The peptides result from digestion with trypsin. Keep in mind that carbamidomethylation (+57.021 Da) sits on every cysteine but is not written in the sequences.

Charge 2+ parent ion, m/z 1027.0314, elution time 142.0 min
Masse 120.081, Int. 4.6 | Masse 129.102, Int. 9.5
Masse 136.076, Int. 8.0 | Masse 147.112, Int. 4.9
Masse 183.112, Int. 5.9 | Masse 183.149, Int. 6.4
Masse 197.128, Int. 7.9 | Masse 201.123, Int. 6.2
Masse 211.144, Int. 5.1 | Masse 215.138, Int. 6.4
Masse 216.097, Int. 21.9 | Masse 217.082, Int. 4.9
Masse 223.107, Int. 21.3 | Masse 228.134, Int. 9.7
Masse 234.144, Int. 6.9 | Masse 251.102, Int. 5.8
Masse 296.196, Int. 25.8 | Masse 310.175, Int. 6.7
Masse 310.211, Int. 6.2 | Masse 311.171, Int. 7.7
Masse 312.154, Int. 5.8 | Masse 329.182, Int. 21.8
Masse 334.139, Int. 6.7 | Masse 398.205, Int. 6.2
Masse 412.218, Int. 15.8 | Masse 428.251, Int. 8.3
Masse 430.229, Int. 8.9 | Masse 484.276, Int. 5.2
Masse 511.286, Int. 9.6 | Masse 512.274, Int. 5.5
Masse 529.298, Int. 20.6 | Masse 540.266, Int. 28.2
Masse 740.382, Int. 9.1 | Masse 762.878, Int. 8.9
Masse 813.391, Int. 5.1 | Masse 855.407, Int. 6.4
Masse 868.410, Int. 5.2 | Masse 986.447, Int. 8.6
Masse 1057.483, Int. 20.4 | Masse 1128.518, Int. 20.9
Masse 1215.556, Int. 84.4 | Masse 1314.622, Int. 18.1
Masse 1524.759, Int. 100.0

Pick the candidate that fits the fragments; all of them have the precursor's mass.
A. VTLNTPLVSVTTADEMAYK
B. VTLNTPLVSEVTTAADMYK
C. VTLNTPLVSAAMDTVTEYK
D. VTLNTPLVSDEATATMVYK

C. b and y ions matched to peaks: 10 for A, 10 for B, 15 for C and 10 for D.

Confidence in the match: 0.99
Ion assignments: 129.102 = y(1)-H2O; 136.076 = imm(Y); 147.112 = y(1); 183.112 = b(2)-H2O; 183.149 = internal-PL-CO; 197.128 = internal-TL-H2O; 201.123 = b(2); 211.144 = internal-PL; 215.138 = internal-TL; 216.097 = internal-NT; 217.082 = internal-DT; 228.134 = internal-LN; 296.196 = b(3)-H2O; 310.175 = y(2); 310.211 = internal-PLV; 311.171 = internal-TLN-H2O; 329.182 = internal-TLN; 428.251 = b(4); 430.229 = internal-TLNT; 511.286 = b(5)-H2O; 512.274 = b(5)-NH3; 529.298 = b(5); 540.266 = y(4); 740.382 = y(6); 762.878 = y(14)++; 855.407 = y(7); 986.447 = y(8); 1057.483 = y(9); 1128.518 = y(10); 1215.556 = y(11); 1314.622 = y(12); 1524.759 = y(14)